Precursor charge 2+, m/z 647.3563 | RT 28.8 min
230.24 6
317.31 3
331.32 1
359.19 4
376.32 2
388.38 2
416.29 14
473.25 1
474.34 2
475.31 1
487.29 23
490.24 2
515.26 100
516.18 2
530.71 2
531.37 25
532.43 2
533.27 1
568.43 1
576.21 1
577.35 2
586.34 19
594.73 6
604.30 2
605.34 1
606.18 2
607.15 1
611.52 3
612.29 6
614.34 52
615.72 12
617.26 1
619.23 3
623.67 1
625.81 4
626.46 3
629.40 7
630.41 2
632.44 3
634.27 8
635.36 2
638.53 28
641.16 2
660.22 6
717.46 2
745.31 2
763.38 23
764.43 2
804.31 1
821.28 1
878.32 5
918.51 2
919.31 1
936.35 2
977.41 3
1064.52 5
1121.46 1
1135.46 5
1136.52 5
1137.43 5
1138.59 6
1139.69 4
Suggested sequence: (+229.16)-SVDEGSNK(+229.16)
Certainty: 99%
Other candidates: nothing close
Formula: C48[13C]8H94N12[15N]2O20; Calculated monoisotopic mass: 1292.6978 Da; Mass error: +0.2 ppm; Matched intensity: 29%; Backbone bonds with an ion: 5 of 7; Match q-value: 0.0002
Labelled peaks: y1 = 376.32, y4 = 634.27, y5 = 763.38, y6 = 878.32, y7 = 977.41, b1 = 317.31, b2 = 416.29, b3 = 531.37, b4 = 660.22, b7 = 918.51, y1-NH3 = 359.19, p-H2O^2 = 638.53, b3 13C = 532.43, y4 13C = 635.36, y5 13C = 764.43

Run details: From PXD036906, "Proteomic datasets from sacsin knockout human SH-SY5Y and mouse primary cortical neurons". Sample from Mus musculus. The proteins had been digested by trypsin. Fragmentation: CID. Fragment m/z values are accurate only to about 0.5.